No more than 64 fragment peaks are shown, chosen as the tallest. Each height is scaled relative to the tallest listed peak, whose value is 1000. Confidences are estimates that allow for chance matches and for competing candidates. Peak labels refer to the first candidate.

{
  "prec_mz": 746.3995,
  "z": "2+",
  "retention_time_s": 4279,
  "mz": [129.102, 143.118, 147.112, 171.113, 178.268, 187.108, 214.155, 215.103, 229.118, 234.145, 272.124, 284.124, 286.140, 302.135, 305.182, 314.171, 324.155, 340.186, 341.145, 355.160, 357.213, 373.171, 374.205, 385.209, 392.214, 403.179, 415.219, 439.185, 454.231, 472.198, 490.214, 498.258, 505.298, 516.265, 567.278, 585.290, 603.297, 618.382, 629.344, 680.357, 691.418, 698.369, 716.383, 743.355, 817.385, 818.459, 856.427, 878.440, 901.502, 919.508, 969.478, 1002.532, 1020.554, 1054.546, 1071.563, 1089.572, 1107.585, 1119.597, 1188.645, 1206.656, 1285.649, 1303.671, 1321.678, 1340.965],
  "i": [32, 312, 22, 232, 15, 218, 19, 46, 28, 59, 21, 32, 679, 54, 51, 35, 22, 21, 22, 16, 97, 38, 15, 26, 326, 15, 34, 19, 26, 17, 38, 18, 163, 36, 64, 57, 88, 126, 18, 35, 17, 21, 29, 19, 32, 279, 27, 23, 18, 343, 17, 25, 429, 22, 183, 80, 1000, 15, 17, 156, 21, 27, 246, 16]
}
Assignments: 147.11 (y1), 234.15 (y2), 305.18 (y3), 392.21 (y4), 505.30 (y5), 618.38 (y6), 818.46 (y8), 919.51 (y9), 1020.55 (y10), 1107.59 (y11), 1206.66 (y12), 1321.68 (y13), 171.11 (b2), 286.14 (b3), 385.21 (b4), 129.10 (y1-H2O), 374.21 (y4-H2O), 901.50 (y9-H2O), 1089.57 (y11-H2O), 1188.65 (y12-H2O), 1303.67 (y13-H2O), 454.23 (b5-H2O), 969.48 (b10-H2O), 143.12 (a2), 357.21 (a4), 187.11 (int(VS)), 215.10 (int(DV)), 229.12 (int(ID)), 284.12 (int(DVS-H2O)), 302.14 (int(DVS)), 314.17 (int(AEL)), 403.18 (int(DVST)), 415.22 (int(IDVS))
Match: GIDVSTTAELISASK 99%
Share of listed intensity explained: 84%
Cleavages seen: 12 of 14
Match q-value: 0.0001
Source protein: Amidophosphoribosyltransferase (purF, P65831)
Protein positions: 396-410
Specificity: one end was not made by the enzyme
Residues the ladder does not order: G1-I2, A8-E9

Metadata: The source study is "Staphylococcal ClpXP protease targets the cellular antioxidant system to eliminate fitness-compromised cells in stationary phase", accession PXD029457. The sample is from Staphylococcus aureus. Cleavage enzyme: trypsin. Instrument | Orbitrap Fusion Lumos.